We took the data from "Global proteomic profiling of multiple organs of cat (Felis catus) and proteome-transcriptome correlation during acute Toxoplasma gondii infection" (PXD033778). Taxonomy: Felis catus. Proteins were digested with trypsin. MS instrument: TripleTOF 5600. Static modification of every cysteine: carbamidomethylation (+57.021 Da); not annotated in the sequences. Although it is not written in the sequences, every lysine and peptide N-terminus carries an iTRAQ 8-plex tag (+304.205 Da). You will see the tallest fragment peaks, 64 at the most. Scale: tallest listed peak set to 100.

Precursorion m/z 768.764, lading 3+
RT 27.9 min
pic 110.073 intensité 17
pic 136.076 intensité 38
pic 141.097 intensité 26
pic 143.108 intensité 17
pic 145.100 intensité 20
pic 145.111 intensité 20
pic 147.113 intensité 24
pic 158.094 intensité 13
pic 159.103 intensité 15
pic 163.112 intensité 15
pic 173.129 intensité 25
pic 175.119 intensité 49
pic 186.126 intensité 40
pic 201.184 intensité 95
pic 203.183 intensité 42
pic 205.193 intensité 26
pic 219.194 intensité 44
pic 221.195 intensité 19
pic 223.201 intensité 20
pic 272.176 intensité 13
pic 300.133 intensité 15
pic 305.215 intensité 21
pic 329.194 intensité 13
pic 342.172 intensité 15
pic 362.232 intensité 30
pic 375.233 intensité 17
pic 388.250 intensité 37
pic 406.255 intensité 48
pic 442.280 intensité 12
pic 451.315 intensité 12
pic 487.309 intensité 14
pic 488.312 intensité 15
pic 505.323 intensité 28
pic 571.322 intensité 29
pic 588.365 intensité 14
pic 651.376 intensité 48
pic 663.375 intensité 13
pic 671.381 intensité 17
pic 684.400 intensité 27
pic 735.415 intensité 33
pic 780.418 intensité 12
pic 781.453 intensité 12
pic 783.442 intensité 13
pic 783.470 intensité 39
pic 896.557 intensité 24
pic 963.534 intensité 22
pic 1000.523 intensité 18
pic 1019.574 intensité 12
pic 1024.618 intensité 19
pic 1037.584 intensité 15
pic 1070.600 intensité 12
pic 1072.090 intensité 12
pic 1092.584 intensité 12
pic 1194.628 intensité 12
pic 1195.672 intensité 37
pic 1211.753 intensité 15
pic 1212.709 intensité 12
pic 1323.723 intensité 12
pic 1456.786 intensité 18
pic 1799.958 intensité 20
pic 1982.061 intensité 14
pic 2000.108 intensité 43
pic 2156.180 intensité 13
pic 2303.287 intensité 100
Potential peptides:
#1 TVTEIDEKEYISLR (prob. 99%)
Chemical formula: C88[13C]14H170N24[15N]2O33 | Calculated mass: 2303.2834 Da | Backbone bonds with an ion: 11 of 13 | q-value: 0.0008 | Protein match: Proteasome activator complex subunit 3 (PSME3, A0ABI7X7V5) | Residues: 216-229 | Organism: Felis catus | Precursor neutral mass: 2303.270 Da | Order not fixed by the main ion series: T3-E4, S12-L13
Fragment ions: 175.12 -> y1+, 375.23 -> y3+, 488.31 -> y4+, 651.38 -> y5+, 780.42 -> y6+, 1212.71 -> y7+, 671.38 -> y8++, 1456.79 -> y9+, 1799.96 -> y12+, 406.26 -> b1+, 505.32 -> b2+, 735.42 -> b4+, 963.53 -> b6+, 1092.58 -> b7+, 158.09 -> y1-NH3+, 1195.67 -> y7-NH3+, 1323.72 -> y8-H2O+, 487.31 -> b2-H2O+, 588.37 -> b3-H2O+, 1000.52 -> b12-NH3++, 136.08 -> imm(Y)